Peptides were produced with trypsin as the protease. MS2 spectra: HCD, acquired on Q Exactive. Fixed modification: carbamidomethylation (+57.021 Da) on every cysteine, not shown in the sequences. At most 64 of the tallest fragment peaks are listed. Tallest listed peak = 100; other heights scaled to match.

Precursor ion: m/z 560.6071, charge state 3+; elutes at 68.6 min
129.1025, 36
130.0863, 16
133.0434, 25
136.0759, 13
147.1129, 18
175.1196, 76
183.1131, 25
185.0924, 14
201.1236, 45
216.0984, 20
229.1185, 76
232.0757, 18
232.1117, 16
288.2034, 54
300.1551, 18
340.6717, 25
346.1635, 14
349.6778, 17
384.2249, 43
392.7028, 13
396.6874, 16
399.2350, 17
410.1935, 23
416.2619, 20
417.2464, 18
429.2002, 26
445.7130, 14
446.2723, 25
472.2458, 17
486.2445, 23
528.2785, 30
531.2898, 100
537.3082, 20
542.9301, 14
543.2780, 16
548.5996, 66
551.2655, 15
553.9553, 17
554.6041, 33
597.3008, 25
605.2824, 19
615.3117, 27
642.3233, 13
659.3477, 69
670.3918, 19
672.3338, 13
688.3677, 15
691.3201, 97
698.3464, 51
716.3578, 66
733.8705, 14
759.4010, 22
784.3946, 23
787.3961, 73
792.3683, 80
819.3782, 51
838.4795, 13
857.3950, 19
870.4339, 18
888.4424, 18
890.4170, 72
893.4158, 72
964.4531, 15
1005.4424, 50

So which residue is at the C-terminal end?
That is arginine (R).

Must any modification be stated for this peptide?
None.

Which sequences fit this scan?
{"RLEESTATTCNEIR": "99%"}

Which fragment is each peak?
133.0434 C(cam) immonium, 175.1196 y1, 288.2034 y2, 346.1635 y5(2+), 349.6778 b6-18(2+), 396.6874 y6(2+), 399.2350 b3, 417.2464 y3, 486.2445 b9-18(2+), 528.2785 b4, 531.2898 y4, 554.6041 precursor-18(3+), 597.3008 b5-18, 615.3117 b5, 688.3677 a6, 691.3201 y5, 698.3464 b6-18, 716.3578 b6, 759.4010 a7, 787.3961 b7, 792.3683 y6, 870.4339 b8-18, 888.4424 b8, 893.4158 y7, 964.4531 y8
Further peaks fit a co-eluting peptide: LDACQDQIR, charge 2, m/z 559.77; its peaks: 229.1185 b2, 300.1551 b3, 416.2619 y3, 659.3477 y5, 819.3782 y6, 890.4170 y7, 1005.4424 y8